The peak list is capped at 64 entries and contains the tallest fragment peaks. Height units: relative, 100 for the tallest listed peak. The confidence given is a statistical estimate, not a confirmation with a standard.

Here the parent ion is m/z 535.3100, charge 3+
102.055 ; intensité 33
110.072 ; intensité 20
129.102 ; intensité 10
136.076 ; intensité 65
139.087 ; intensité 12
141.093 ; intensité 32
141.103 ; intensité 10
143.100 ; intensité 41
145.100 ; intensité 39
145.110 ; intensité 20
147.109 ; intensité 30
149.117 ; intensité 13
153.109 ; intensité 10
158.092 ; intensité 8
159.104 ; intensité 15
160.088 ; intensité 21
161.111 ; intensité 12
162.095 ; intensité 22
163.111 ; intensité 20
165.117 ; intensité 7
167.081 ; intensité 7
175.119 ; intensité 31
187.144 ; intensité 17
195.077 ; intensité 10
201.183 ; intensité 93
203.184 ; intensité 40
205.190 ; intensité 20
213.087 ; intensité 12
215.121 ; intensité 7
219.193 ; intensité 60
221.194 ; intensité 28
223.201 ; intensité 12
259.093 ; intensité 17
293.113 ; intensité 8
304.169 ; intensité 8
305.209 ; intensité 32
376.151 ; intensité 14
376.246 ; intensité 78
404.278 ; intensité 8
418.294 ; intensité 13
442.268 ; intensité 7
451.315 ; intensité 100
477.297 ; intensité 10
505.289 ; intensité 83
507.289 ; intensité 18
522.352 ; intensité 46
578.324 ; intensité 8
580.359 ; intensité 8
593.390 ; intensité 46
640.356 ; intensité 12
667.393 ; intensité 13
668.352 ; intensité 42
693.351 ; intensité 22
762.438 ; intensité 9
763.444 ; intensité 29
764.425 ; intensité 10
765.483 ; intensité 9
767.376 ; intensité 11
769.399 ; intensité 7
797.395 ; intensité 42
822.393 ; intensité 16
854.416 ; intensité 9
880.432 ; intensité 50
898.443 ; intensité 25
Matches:
1) [iTRAQ8plex]-AQ[Deamidated]YETIAAK[iTRAQ8plex]: 0.99
Modified residues: an iTRAQ 8-plex tag on the N-terminus, deamidation on Q2 and an iTRAQ 8-plex tag on K9
Explained intensity: 42%
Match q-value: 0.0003
What each peak is: immonium E = 102.055; immonium Y = 136.076; intact tag = 305.209; b1 = 376.246; y1 = 451.315; a2 = 477.297; b2 = 505.289; y2 = 522.352; y3 = 593.390; a3 = 640.356; b3 = 668.352; a4 = 769.399; b4 = 797.395; b5-H2O = 880.432; b5 = 898.443

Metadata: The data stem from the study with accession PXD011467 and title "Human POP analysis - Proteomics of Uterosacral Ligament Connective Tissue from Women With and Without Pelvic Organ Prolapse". Taxon: Homo sapiens. Sample conditions: material: uterosacral ligament connective tissue. Proteins were cut into peptides with trypsin. Analysis was carried out on Q Exactive.